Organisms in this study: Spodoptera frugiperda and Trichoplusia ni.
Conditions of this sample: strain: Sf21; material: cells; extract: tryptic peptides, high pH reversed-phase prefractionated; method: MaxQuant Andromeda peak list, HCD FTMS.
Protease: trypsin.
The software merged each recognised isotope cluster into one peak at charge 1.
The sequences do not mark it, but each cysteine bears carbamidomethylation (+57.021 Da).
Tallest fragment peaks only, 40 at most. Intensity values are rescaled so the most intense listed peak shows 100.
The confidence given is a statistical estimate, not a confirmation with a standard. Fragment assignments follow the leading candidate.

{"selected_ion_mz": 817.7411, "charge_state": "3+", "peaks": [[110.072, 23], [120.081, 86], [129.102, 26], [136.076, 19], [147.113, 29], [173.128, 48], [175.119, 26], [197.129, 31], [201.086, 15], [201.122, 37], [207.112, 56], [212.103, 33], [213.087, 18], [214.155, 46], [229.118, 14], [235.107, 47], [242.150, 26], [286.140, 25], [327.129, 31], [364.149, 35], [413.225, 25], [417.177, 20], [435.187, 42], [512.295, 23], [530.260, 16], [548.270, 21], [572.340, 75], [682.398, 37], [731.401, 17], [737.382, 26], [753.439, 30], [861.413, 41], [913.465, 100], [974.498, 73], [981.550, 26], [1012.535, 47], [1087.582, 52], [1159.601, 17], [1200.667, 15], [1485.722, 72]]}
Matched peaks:
175.119: y1
413.225: y3
512.295: y4
682.398: y6
753.439: y7
913.465: y8
1012.535: y9
1159.601: y10
1485.722: y13
242.150: b2
737.382: b7-H2O
214.155: a2
201.122: internal LD-CO
212.103: internal PN
213.087: internal DP
229.118: internal LD
286.140: internal LDG
327.129: internal DPN
110.072: imm(H)
120.081: imm(F)
ID: QLLDGIDPNPDNFVCAGIVHTR, 90%
Modifications: only the fixed ones
Molecular formula: C106H167N31O34S
Calculated mass: 2450.2012 Da
Mass error: +0.1 ppm
Intensity explained: 51%
Cleavage: one end was not made by the enzyme